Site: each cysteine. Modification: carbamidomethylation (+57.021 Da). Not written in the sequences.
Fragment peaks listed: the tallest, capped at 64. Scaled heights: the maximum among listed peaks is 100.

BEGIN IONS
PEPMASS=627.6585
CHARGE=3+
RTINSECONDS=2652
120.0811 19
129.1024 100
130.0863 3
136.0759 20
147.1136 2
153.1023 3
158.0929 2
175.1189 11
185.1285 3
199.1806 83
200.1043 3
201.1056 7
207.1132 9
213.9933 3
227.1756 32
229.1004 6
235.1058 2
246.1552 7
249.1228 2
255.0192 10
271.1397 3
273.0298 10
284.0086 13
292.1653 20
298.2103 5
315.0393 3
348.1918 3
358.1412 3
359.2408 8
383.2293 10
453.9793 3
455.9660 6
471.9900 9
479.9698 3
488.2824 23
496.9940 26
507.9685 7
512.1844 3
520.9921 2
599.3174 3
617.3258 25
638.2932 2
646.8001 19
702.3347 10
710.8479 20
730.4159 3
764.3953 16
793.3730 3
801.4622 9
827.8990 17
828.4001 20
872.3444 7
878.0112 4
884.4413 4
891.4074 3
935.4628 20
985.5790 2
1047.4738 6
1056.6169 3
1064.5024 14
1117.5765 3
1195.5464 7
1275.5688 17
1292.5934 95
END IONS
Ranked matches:
  LLAYKPMEGNFEEIAR [99%]
Mods: none; Chemical formula: C85H133N21O25S; Precursor mass error: +1.8 ppm; Explained intensity: 69%; Bond coverage: 14 of 15; Protein: DNA damage-binding protein 1 (DDB1, Q16531); Location: 932-947; Measured neutral mass: 1879.954 Da
Peak identities:
y1: 175.1189
y2: 246.1552
y3: 359.2408
y4: 488.2824
y5: 617.3258
y6: 764.3953
y8: 935.4628
y9: 1064.5024
y10: 1195.5464
y11: 1292.5934
y11 2+: 646.8001
y12 2+: 710.8479
y14 2+: 827.8990
y15 2+: 884.4413
b2: 227.1756
b3: 298.2103
b10: 1117.5765
y1-NH3: 158.0929
y5-H2O: 599.3174
y9-NH3: 1047.4738
y11-NH3: 1275.5688
y11-NH3 2+: 638.2932
y12-NH3 2+: 702.3347
a2: 199.1806
LA internal: 185.1285
PM-CO internal: 201.1056
AY-CO internal: 207.1132
PM internal: 229.1004
AY internal: 235.1058
YK internal: 292.1653
LAY internal: 348.1918
PME internal: 358.1412
imm F: 120.0811
imm Y: 136.0759
y14 2+ 13C: 828.4001

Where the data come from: Biological source: Homo sapiens. MS/MS fragmentation: HCD.